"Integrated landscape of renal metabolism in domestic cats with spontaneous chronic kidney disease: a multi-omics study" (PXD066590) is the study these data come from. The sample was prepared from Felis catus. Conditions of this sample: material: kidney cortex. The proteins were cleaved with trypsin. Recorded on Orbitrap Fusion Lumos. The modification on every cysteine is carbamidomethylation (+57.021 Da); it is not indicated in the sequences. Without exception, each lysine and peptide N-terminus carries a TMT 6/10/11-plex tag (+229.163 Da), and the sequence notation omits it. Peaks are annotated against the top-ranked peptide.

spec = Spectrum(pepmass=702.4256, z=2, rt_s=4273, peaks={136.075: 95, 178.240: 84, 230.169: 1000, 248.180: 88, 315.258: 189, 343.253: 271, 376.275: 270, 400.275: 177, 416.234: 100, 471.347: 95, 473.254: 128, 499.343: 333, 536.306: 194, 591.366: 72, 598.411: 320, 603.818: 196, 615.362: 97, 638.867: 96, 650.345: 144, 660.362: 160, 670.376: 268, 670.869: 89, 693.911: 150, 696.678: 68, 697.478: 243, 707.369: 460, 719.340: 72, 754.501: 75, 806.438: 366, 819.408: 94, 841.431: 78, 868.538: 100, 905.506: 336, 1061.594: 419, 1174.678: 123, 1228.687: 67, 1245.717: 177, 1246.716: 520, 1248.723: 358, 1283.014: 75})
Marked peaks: 376.275 y1 | 536.306 y2 | 650.345 y3 | 707.369 y4 | 806.438 y5 | 905.506 y6 | 1061.594 y8 | 343.253 b1 | 400.275 b2 | 499.343 b3 | 598.411 b4 | 697.478 b5 | 754.501 b6 | 868.538 b7 | 315.258 a1 | 471.347 a3 | 693.911 prec-17(2+) | 230.169 whole tag
Plausible peptides:
* IGVVVGNCK (99%)
Modifications: only the fixed ones | Explained intensity: 62% | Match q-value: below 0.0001 | Protein match: Peroxisomal bifunctional enzyme (EHHADH, A0ABI8A615) | Residues: 552-560